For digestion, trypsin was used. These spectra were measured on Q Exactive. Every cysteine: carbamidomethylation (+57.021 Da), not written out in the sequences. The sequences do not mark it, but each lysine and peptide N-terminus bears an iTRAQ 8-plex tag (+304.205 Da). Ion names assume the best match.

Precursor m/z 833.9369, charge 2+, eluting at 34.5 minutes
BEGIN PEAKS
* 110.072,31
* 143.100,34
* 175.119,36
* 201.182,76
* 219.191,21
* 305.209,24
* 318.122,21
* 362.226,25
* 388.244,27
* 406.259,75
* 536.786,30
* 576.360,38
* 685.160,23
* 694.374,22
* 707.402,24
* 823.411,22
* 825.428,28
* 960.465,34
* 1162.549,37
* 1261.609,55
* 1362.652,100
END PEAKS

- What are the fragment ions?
  175.119: y1 +R, 694.374: y5, 823.411: y6 +E, 960.465: y7 +H, 1162.549: y9 +AM, 1261.609: y10 +V, 406.259: b1 +T, 576.360: b3 +VA, 707.402: b4 +M, 536.786: b7++ +HEV, 318.122: y2-NH3, 825.428: parent-NH3++, 110.072: imm H, 305.209: tag ion

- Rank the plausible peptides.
  #1 TVAMHEVFLCR	secure, 99%

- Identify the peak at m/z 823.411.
  The peak at m/z 823.411 is y6: the last 6 residues (EVFLCR), charge 1+.

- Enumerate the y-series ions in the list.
  y1, y5, y6, y7, y9 and y10.

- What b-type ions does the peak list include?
  b1, b3, b4 and b7.